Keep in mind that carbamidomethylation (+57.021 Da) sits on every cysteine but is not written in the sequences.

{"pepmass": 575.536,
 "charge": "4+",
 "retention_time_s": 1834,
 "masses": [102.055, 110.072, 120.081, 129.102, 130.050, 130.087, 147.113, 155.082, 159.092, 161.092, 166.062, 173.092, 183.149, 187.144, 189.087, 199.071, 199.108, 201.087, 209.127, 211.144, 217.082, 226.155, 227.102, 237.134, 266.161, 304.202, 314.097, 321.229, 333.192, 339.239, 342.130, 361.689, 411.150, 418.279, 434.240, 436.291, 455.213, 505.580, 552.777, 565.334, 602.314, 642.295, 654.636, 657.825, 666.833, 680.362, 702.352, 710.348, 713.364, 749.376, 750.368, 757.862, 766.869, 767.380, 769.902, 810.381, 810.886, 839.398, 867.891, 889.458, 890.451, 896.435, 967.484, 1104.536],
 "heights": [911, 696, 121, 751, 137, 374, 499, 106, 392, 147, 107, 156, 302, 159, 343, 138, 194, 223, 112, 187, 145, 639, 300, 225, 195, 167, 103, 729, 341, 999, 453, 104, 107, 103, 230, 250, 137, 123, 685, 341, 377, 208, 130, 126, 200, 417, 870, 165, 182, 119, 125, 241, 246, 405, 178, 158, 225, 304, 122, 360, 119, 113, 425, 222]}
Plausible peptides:
1. KPLPEDSEAEVHKEFETWK (confidence 99%)
Modifications: none
Explained intensity: 81%
Cleavages seen: 14 of 18
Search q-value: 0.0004
Taxon: Salmo salar
Precursor neutral mass: 2298.115 Da
Peptide ends: one end was not made by the enzyme
What each peak is: 102.055 (imm. E), 110.072 (imm. H), 120.081 (imm. F), 129.102 (y1-H2O), 130.087 (y1-NH3), 147.113 (y1), 159.092 (imm. W), 173.092 (internal EA-CO), 183.149 (internal PL-CO), 189.087 (internal SE-CO), 199.071 (internal SE-H2O), 199.108 (internal PE-CO), 201.087 (internal EA), 209.127 (b2-NH3), 211.144 (internal PL), 217.082 (internal SE), 226.155 (b2), 227.102 (internal PE), 237.134 (internal VH), 266.161 (internal HK), 321.229 (b3-H2O), 333.192 (y2), 339.239 (b3), 342.130 (internal PED), 418.279 (b4-H2O), 434.240 (y3), 436.291 (b4), 455.213 (internal LPED), 552.777 (y8++), 565.334 (b5), 602.314 (y9++), 657.825 (b12-H2O++), 680.362 (b6), 702.352 (y11++), 710.348 (y5), 749.376 (b7-H2O), 750.368 (b7-NH3), 757.862 (y12-H2O++), 766.869 (y12++), 810.381 (y13++), 810.886 (y13++ M+1), 839.398 (y6), 896.435 (b8), 1104.536 (y8)

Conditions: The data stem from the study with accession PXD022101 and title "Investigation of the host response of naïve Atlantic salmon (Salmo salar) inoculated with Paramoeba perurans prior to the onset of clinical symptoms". Sampled organism(s): Salmo salar. Recorded for this sample: material: blood serum. Digest: trypsin. For these measurements the instrument was Q Exactive and fragmentation was done by HCD.